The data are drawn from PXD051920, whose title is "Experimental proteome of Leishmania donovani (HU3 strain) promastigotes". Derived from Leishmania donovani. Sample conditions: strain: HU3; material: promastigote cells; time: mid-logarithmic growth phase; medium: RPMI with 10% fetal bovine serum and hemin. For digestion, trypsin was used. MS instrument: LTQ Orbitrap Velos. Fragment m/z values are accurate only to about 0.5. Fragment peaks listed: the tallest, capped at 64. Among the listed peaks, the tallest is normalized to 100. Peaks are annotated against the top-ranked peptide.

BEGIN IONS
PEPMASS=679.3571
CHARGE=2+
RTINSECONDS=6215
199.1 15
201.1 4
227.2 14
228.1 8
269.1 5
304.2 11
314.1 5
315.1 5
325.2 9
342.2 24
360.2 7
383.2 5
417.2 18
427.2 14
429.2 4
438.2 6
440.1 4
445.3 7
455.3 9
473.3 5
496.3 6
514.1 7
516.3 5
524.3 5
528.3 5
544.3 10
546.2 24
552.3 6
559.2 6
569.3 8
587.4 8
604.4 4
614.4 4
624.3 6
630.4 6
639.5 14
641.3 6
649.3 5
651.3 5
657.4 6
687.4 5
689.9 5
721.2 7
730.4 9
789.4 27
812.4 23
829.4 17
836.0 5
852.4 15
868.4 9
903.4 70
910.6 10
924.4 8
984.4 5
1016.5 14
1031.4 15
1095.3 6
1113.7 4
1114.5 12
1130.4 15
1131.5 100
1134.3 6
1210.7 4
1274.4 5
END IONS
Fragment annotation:
y9: 1131.5
y7: 903.4
y6: 789.4
b3: 342.2
y4: 546.2
b7: 812.4
y3: 417.2
a2: 199.1
b2: 227.2
y8: 1016.5
a4: 427.2
y9-NH3: 1114.5
y2: 304.2
b4: 455.3
b5: 569.3
b8-NH3: 924.4
b5-NH3: 552.3
y5-H2O: 657.4
a3: 314.1
y4-H2O: 528.3
Likeliest peptide: LIDLNNEEIER - 99%
Modified residues: none | Chemical formula: C57H96N16O22 | Monoisotopic mass: 1356.6885 Da | Cleavages seen: 7 of 10 | Precursor neutral mass: 1356.700 Da